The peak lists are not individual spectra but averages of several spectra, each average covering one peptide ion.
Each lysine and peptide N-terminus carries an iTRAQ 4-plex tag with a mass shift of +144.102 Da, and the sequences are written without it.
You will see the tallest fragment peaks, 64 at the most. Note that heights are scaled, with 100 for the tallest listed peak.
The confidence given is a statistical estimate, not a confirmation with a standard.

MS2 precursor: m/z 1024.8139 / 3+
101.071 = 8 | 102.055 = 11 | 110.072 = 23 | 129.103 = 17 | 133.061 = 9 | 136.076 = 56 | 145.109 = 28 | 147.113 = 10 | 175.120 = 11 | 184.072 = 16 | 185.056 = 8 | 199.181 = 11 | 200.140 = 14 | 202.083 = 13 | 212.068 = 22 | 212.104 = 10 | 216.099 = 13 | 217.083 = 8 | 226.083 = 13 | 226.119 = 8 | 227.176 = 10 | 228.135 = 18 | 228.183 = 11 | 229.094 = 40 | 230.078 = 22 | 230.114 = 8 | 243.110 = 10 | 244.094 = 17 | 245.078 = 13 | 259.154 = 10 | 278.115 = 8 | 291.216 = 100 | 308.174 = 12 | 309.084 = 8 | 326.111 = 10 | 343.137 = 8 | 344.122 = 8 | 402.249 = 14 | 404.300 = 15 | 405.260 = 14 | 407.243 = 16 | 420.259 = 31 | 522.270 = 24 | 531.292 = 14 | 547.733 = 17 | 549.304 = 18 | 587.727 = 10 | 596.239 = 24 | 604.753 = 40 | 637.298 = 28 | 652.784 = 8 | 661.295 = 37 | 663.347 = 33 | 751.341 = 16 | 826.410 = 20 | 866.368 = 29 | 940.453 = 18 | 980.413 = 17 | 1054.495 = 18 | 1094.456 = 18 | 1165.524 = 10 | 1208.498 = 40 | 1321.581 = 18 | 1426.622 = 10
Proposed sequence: YVDDNDNNNIIIVDEQNNYNEEK [almost certain]
Modifications: only the fixed ones; Elemental formula: C124[13C]6H198N34[15N]2O50; Calculated mass: 3071.4200 Da; Backbone bonds with an ion: 18 of 22; Order not shown by the fragments: I11-V13, D14-Q16
Annotated peaks: 291.216 y1, 420.259 y2, 549.304 y3, 663.347 y4, 826.410 y5, 940.453 y6, 1054.495 y7, 1426.622 y10, 308.174 b1, 407.243 b2, 522.270 b3, 637.298 b4, 751.341 b5, 866.368 b6, 980.413 b7, 1094.456 b8, 1208.498 b9, 1321.581 b10, 402.249 y2-H2O, 531.292 y3-H2O, 1165.524 y8-NH3, 199.181 int. II-CO, 200.140 int. NI-CO, 202.083 int. DN-CO, 216.099 int. NE-CO, 217.083 int. DE-CO, 226.083 int. NE-H2O, 227.176 int. II, 228.135 int. NI, 229.094 int. NN, 230.078 int. DN, 243.110 int. QN, 244.094 int. NE, 245.078 int. DE, 278.115 int. NY, 343.137 int. NNN, 344.122 int. NDN, 101.071 Q immonium, 102.055 E immonium, 136.076 Y immonium, 145.109 tag ion

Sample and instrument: Taxonomy: Plasmodium falciparum. Precursors were fragmented using HCD.